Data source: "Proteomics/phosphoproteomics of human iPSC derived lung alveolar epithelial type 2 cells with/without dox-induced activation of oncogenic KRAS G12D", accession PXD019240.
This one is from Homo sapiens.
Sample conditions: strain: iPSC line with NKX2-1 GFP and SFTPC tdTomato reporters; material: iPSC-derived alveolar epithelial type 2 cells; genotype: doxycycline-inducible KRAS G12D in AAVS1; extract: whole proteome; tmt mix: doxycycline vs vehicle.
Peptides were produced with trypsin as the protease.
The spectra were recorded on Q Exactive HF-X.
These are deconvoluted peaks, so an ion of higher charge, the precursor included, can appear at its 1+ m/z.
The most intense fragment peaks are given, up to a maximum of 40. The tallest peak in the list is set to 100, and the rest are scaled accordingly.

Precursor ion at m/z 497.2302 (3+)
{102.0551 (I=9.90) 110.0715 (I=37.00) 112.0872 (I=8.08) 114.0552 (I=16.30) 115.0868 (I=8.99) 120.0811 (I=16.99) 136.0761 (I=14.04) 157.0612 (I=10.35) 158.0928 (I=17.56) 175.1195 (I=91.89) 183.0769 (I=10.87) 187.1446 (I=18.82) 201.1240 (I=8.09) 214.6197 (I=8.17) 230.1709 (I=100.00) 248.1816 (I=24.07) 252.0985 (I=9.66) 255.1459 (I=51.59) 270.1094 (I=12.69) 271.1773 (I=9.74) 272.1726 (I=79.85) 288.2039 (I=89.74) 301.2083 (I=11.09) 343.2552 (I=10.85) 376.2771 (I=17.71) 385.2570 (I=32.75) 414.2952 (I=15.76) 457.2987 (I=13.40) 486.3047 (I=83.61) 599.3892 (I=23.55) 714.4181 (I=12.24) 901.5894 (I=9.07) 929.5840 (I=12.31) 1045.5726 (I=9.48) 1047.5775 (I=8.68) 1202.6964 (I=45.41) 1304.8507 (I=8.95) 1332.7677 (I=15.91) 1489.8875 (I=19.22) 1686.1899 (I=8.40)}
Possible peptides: {"(ac)-ASSSGNDDDLTIPR": 0.99}
Modifications: acetylation on the N-terminus
Molecular formula: C59H96N18O27
Calculated mass: 1488.6692 Da
Precursor error: -0.3 ppm
Backbone bonds with an ion: 7 of 13
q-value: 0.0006
Protein's organism: Homo sapiens
Residues whose order the peaks leave open: S2-D8
What each peak is: 175.1195 = y1, 272.1726 = y2, 385.2570 = y3, 486.3047 = y4, 599.3892 = y5, 714.4181 = y6, 114.0552 = b1, 158.0928 = y1-NH3, 255.1459 = y2-NH3, 183.0769 = b2-H2O, 270.1094 = b3-H2O, 112.0872 = imm(R-NH3)